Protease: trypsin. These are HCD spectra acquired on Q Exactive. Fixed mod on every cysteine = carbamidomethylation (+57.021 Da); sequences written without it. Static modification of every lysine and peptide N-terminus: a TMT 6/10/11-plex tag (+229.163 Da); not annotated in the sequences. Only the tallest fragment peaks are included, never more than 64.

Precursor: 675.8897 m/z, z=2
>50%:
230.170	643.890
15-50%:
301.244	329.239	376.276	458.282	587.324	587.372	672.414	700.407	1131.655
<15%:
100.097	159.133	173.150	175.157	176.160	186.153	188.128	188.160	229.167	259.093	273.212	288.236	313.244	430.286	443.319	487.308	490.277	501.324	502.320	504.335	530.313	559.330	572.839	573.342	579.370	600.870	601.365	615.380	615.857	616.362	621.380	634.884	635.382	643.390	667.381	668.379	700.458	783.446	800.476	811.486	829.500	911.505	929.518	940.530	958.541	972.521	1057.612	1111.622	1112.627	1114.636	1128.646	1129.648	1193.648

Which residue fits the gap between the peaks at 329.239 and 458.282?
Gap of 129.043 observed, consistent with residue mass 129.043 for glutamate (E).

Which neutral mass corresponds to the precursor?
1349.765 Da. Working: subtract the proton mass 1.00728 from the m/z, then multiply by 2.

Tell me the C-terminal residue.
K, that is, lysine.

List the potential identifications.
VEEIM[Oxidation]QK
Confidence: 99%

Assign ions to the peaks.
230.170 cleaved tag; 301.244 a1; 329.239 b1; 376.276 y1; 430.286 a2; 458.282 b2; 487.308 y2-NH3; 504.335 y2; 559.330 a3; 587.324 b3; 587.372 y3-CH4SO; 643.890 p-CH4SO++; 667.381 p-NH3++; 672.414 a4; 700.407 b4; 700.458 y4-CH4SO; 783.446 b5-CH4SO; 829.500 y5-CH4SO; 911.505 b6-CH4SO; 958.541 y6-CH4SO

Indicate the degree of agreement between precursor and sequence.
The error is +1.3 ppm, given a calculated m/z of 675.8888.

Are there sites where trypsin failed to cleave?
No site was missed.

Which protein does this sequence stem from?
Protein phosphatase 1B (Ppm1b, P36993), residues 320 to 326.